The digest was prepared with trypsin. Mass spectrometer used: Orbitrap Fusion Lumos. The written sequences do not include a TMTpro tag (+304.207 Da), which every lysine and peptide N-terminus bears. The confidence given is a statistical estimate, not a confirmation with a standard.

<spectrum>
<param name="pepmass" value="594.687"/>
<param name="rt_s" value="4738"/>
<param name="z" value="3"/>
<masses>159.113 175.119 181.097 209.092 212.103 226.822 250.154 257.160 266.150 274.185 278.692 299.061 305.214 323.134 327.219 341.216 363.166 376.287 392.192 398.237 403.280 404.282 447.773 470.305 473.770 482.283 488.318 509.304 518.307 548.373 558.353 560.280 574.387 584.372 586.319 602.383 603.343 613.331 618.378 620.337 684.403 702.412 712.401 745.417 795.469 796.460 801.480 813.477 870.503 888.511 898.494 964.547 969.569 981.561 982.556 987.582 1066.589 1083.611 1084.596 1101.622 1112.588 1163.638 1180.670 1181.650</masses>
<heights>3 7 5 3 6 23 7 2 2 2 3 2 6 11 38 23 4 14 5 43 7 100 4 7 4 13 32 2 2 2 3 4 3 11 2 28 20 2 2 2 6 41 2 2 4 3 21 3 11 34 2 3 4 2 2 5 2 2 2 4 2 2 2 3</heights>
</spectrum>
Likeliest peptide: VPT[Dehydrated]PNVSVVDLTVR (speculative)
Peaks accounted for: 175.119 y1 | 181.097 PT[Dehydrated] internal | 212.103 PN internal | 257.160 y2-NH3 | 274.185 y2 | 305.214 tag ion | 376.287 a1 | 392.192 PT[Dehydrated]PN internal | 404.282 b1 | 470.305 y4-H2O | 488.318 y4 | 584.372 b3 | 586.319 y5-NH3 | 603.343 y5 | 684.403 y6-H2O | 702.412 y6 | 795.469 b5 | 801.480 y7 | 870.503 y8-H2O | 888.511 y8 | 964.547 b7-NH3 | 969.569 y9-H2O | 981.561 b7 | 987.582 y9 | 1083.611 y10-H2O | 1084.596 y10-NH3 | 1101.622 y10 | 1180.670 y11-H2O | 1181.650 y11-NH3